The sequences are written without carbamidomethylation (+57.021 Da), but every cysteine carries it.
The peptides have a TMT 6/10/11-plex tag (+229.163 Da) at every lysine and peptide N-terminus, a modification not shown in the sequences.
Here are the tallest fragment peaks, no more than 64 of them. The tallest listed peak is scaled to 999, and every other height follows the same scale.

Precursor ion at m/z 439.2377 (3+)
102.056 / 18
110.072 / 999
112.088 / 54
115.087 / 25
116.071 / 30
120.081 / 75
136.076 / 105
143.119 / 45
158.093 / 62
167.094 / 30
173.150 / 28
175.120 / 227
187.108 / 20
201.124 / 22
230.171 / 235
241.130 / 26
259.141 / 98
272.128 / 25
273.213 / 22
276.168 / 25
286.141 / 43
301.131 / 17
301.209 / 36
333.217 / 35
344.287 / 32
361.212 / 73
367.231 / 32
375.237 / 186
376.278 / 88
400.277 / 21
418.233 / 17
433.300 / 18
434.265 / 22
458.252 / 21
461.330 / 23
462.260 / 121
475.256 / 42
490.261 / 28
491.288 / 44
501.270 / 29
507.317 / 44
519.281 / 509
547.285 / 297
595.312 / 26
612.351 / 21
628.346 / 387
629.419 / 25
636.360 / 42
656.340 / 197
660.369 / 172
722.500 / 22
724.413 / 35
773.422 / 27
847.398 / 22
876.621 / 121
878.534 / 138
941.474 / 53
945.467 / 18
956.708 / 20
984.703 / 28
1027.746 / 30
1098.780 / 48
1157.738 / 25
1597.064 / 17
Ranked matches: {"MTGHLGDVTR": "99%"}
PTMs: only the fixed ones
Elemental formula: C52[13C]4H95N16[15N]O17S
Error: -0.3 ppm
Share of listed intensity explained: 72%
Protein: Large ribosomal subunit protein uL3 (rplC, Q0K619)
Neutral mass: 1314.691 Da
Peak labels:
y1: 175.120
y2: 276.168
y3: 375.237
y4: 490.261
y5: 547.285
y6: 660.369
b1: 361.212
b2: 462.260
b3: 519.281
b4: 656.340
b7: 941.474
y1-NH3: 158.093
y2-NH3: 259.141
b3-H2O: 501.270
a1: 333.217
a2: 434.265
a3: 491.288
a4: 628.346
int. VT: 201.124
int. LGD: 286.141
immonium H: 110.072
immonium R-NH3: 112.088
tag ion: 230.171

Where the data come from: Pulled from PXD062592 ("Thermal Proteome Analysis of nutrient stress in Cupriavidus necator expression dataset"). Sample source (organism): Cupriavidus necator H16. Enzyme: trypsin. Note that the instrument was Q Exactive. Fragments with a clear isotope pattern were recalculated as singly charged ions.